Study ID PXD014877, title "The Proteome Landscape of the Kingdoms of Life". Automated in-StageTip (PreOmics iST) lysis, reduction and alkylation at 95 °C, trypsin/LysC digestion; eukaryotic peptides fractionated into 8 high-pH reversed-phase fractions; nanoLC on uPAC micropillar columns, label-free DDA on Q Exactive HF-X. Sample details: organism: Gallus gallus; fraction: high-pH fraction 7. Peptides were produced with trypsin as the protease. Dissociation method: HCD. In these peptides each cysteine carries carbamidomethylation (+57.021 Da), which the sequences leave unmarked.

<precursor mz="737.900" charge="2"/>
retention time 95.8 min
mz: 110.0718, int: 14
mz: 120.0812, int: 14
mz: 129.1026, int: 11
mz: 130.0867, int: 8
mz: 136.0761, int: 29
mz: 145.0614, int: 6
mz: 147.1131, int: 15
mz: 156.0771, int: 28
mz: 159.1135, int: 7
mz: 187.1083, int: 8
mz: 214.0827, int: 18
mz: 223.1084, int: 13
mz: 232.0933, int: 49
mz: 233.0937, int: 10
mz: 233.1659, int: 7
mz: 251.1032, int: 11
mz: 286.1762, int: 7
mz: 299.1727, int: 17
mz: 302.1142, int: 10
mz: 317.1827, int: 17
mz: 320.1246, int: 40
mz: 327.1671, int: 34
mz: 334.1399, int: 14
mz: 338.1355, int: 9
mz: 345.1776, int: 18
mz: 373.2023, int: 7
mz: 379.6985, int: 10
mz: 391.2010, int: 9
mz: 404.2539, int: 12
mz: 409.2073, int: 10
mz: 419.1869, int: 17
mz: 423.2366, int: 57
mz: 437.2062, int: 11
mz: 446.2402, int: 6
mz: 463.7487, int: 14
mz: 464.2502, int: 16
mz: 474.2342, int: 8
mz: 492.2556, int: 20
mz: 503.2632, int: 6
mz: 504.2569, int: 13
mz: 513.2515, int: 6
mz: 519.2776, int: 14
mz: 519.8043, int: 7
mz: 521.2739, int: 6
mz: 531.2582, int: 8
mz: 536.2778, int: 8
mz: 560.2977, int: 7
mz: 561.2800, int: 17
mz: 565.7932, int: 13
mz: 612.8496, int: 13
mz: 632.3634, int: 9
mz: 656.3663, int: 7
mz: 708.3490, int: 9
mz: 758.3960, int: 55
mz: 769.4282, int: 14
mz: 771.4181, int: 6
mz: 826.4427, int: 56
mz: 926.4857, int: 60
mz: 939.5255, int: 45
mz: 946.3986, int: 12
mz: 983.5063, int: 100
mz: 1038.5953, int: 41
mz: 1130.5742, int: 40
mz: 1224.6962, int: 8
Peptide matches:
* YSSVVLGHIN[Deamidated]GTVK (confident, 98%)
PTMs: deamidation on N10; Elemental formula: C66H107N17O21; Monoisotopic mass: 1473.7827 Da; Share of listed intensity explained: 35%; Backbone bonds with an ion: 11 of 13; Observed mass: 1473.785 Da; Order not shown by the fragments: G11-V13
Fragment annotation: 826.4427 y8; 939.5255 y9; 1038.5953 y10; 320.1246 b3-H2O; 136.0761 imm(Y); 147.1131 y1; 519.2776 y5; 110.0718 imm(H); 769.4282 y7; 223.1084 a2; 612.8496 y12(2+); 404.2539 y4; 437.2062 b4; 129.1026 y1-H2O; 251.1032 b2; 233.0937 b2-H2O; 409.2073 a4; 632.3634 y6; 338.1355 b3; 1224.6962 y12; 536.2778 b5; 130.0867 y1-NH3; 519.8043 y10(2+); 286.1762 internal SVV; 656.3663 y13(2+)